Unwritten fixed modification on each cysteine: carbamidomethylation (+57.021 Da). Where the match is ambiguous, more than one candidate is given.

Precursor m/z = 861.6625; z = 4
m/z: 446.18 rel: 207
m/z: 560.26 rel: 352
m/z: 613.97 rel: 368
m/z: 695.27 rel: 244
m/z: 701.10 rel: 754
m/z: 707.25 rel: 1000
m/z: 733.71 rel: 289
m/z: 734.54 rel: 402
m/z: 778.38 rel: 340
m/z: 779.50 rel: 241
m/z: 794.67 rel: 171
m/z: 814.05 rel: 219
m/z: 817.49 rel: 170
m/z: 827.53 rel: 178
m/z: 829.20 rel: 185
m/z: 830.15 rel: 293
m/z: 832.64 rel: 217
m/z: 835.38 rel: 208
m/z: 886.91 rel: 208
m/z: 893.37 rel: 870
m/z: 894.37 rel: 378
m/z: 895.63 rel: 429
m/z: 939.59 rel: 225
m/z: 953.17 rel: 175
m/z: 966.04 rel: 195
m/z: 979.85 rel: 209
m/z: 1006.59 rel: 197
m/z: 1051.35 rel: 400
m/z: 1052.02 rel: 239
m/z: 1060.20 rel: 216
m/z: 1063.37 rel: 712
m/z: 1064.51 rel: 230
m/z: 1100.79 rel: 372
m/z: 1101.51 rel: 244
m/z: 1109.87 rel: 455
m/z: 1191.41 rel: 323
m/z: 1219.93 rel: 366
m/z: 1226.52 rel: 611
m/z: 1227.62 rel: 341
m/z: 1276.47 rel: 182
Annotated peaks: 707.25: y6 | 893.37: y8 | 1063.37: y10 | 1226.52: y11 | 1109.87: b20(2+) | 895.63: b16(2+) | 894.37: y8 isotope | 613.97: y11(2+) | 1219.93: b22(2+) | 560.26: y5 | 1227.62: y11 isotope | 778.38: y7 | 1191.41: b21(2+) | 1064.51: y10 isotope | 1060.20: b19(2+) | 979.85: y18(2+) | 886.91: b16-17(2+) or b16-18(2+) | 446.18: y4 | 1006.59: y9 | 1276.47: b23(2+) | 817.49: b14(2+)
Sequence: LQEESDLELAKETFGVNNTVYGIDAM[+15.9949]NPSSR (confidence 90%)
Explained intensity: 61%
Cleavages seen: 12 of 30
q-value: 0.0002
Residues the ladder does not order: L1-T13, G15-V16, N17-T19, P28-R31

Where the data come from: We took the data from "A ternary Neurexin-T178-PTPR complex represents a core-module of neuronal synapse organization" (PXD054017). Organisms in this study: Mus musculus and Rattus norvegicus. Proteolytic enzyme: trypsin. MS2 resolution: low (0.5 m/z tolerance).